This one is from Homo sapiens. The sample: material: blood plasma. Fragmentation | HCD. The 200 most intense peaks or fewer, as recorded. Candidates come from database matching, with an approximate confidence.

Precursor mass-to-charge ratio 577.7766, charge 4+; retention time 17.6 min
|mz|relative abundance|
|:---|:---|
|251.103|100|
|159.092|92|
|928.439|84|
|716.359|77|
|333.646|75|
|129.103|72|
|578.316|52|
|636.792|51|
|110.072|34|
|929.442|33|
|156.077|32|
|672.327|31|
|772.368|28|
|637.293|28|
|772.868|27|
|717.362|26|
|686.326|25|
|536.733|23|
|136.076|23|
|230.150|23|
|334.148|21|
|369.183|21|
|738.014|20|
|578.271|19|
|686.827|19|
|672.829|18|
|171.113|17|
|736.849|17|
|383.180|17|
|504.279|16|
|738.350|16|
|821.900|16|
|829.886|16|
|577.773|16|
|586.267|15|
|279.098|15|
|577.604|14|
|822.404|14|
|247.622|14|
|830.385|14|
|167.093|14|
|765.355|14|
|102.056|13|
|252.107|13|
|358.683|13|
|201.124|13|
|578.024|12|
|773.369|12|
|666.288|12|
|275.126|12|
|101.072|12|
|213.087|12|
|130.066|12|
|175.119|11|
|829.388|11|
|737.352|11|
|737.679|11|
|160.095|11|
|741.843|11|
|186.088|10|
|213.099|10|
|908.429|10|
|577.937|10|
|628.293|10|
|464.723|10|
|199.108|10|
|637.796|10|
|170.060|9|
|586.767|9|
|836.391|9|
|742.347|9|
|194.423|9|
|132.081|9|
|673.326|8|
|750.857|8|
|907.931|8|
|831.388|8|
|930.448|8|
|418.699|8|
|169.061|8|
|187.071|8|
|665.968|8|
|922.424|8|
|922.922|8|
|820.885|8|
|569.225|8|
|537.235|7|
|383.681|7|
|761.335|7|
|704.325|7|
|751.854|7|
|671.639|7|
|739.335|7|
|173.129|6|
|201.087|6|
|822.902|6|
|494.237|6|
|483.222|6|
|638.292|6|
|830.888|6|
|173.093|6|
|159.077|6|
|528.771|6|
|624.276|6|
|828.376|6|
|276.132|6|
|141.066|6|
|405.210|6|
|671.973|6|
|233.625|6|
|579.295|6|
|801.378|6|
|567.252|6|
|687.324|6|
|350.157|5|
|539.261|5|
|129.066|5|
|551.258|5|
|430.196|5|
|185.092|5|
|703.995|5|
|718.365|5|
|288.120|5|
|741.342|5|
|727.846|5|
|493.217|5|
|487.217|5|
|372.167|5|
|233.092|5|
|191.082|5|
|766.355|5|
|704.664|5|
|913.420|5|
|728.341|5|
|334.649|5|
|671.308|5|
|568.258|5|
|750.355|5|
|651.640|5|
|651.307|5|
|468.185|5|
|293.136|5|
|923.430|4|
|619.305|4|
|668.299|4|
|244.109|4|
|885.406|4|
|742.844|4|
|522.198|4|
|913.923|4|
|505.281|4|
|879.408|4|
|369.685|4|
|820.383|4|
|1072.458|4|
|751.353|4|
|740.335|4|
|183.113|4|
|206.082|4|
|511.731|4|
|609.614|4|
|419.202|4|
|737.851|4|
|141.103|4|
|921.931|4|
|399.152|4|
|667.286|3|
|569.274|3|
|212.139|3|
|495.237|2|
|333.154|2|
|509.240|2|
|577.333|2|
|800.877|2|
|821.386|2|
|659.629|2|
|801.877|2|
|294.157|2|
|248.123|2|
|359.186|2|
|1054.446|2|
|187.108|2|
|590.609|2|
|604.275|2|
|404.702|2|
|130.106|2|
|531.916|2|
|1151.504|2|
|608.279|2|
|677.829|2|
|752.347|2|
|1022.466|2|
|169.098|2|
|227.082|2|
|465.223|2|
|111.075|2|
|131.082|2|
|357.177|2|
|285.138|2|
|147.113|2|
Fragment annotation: 102.056 is Imm-E, 110.072 is Imm-H, 111.075 is Imm-H M+1, 171.113 is a2, 175.119 is y1, 199.108 is b2, 247.622 is b5^2, 248.123 is b5^2 M+1, 288.120 is internal GET, 333.646 is b7^2, 334.148 is b7^2 M+1, 334.649 is b7^2 M+2, 357.177 is b4, 358.683 is y6^2, 359.186 is y6^2 M+1, 383.180 is b8^2, 383.681 is b8^2 M+1, 405.210 is y3, 418.699 is b9^2, 419.202 is b9^2 M+1, 464.723 is y8^2, 465.223 is y8^2 M+1, 483.222 is b10^2, 494.237 is b5, 495.237 is b5 M+1, 504.279 is y4, 505.281 is y4 M+1, 511.731 is b11^2, 528.771 is y9^2, 551.258 is b6, 567.252 is b12-H2O^2, 577.773 is parent^4, 578.024 is parent^4 M+1, 578.271 is parent^4 M+2, 619.305 is y5, 638.292 is a7, 651.307 is y18^3, 651.640 is y18^3 M+1, 666.288 is b7, 667.286 is b7 M+1, 672.327 is y12^2, 672.829 is y12^2 M+1, 673.326 is y12^2 M+2, 703.995 is y20^3, 704.325 is y20^3 M+1, 704.664 is y20^3 M+2, 716.359 is y6, 717.362 is y6 M+1, 718.365 is y6 M+2, 727.846 is y13-H2O^2, 728.341 is y13-H2O^2 M+1, 736.849 is y13^2, 737.352 is y13^2 M+1, 737.851 is y13^2 M+2, 765.355 is b8, 766.355 is b8 M+1, 772.368 is y14^2, 772.868 is y14^2 M+1, 773.369 is y14^2 M+2, 821.900 is y15^2, 822.404 is y15^2 M+1, 822.902 is y15^2 M+2, 836.391 is b9, 879.408 is y16^2, 907.931 is y17^2, 908.429 is y17^2 M+1, 928.439 is y8, 929.442 is y8 M+1, 930.448 is y8 M+2, 1151.504 is b12
Proposed sequence: PTSAHGN(deam)VAEGETKPDPDVTER, 99%
Molecular formula: C95H150N28O39 | Precursor mass error: +6.8 ppm | Matched intensity: 42% | Organism: Homo sapiens